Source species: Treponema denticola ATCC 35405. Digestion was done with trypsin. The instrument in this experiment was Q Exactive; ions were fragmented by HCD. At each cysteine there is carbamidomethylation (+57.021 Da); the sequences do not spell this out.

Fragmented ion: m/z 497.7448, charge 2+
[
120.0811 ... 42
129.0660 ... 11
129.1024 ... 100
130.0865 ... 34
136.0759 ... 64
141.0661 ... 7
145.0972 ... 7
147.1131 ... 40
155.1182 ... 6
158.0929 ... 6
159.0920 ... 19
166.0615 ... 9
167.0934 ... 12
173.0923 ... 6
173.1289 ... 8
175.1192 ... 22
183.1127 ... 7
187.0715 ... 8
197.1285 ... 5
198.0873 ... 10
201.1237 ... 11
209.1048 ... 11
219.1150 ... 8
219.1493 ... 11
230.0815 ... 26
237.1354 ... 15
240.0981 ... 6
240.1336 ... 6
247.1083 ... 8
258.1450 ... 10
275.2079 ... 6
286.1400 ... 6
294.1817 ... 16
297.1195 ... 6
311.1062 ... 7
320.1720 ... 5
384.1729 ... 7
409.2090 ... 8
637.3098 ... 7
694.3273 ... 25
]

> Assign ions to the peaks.
147.1131 [y1 +K], 294.1817 [y2 +F], 409.2090 [y3 +D], 286.1400 [b3 +VEG], 129.1024 [y1-H2O], 130.0865 [y1-NH3], 201.1237 [a2], 258.1450 [a3], 120.0811 [imm. F]

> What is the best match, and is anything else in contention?
#1 VEGNSVDFK (prob. 98%)

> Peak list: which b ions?
b3.

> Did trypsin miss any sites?
Missed sites: 0.

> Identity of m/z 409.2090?
The signal at m/z 409.2090 corresponds to y3, namely the last 3 residues (DFK), charge 1+.

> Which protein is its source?
DUF4198 domain-containing protein (TDE_2058, Q73L08), residues 32 to 40.